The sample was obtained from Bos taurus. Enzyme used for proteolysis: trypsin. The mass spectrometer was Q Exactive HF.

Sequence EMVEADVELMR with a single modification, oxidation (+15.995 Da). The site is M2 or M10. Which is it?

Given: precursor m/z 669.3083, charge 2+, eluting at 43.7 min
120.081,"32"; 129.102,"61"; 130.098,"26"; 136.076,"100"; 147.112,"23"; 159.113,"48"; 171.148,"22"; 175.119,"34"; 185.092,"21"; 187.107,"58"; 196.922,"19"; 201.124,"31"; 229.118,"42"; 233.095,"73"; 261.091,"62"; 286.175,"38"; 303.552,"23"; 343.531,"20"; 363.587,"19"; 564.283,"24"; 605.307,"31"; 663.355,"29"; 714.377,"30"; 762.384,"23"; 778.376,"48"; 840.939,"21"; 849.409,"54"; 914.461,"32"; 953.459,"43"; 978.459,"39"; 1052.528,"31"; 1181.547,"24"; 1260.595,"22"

b2 at 261.091, y6 at 778.376 and y7 at 849.409 can be explained by M10 but not by M2. The modification is on M10: EMVEADVELM(+15.99)R.

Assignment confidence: almost certain
Matched peaks: a2 233.095; b2 261.091; y7 849.409; y6 778.376; y8 978.459; y1 175.119; y8-CH4SO 914.461; y6-CH4SO 714.377; y5 663.355; y4 564.283